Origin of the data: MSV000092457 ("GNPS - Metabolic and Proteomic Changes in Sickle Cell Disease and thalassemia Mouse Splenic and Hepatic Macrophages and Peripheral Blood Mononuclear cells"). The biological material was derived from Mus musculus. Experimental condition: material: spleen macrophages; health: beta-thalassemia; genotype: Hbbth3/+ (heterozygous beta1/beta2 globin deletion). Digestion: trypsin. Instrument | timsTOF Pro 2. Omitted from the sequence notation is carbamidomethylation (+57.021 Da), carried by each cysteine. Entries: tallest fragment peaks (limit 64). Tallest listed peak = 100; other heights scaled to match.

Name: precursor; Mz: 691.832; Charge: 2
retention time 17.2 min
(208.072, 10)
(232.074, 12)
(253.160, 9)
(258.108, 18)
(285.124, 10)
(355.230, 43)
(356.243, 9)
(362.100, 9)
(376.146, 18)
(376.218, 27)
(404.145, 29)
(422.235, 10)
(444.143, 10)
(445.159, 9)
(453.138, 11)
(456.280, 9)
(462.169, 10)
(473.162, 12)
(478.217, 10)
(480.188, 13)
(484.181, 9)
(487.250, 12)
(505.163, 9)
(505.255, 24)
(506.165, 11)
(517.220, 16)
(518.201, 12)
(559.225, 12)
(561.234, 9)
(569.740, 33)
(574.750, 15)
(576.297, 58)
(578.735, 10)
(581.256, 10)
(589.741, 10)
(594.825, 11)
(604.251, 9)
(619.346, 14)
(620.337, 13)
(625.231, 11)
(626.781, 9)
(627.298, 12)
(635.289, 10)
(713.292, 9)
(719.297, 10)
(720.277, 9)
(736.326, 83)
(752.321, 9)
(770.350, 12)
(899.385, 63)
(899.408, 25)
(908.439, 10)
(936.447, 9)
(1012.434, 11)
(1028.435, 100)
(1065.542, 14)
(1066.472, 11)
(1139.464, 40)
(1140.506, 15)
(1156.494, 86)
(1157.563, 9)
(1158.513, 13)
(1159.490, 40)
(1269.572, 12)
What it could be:
- LLQEYCAETGAK, high, 99%
PTMs: only the fixed ones
Theoretical neutral mass: 1381.6548 Da
Explained intensity: 53%
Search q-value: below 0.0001
Protein match: 1-phosphatidylinositol 4,5-bisphosphate phosphodiesterase gamma-2 (Plcg2, Q8CIH5)
Protein positions: 546-557
Observed mass: 1381.649 Da
Residues whose order the peaks leave open: T9-K12
Labelled peaks: y4 376.218, y5 +E 505.255, y6 +A 576.297, y7 +C 736.326, y8 +Y 899.385, y9 +E 1028.435, y10 +Q 1156.494, y11 +L 1269.572, y11 2+ 635.289, b3 +LLQ 355.230, y5-H2O 487.250, y7-NH3 719.297, y10-NH3 1139.464, y10-H2O 2+ 569.740, y11-NH3 2+ 626.781, CA internal 232.074, QE internal 258.108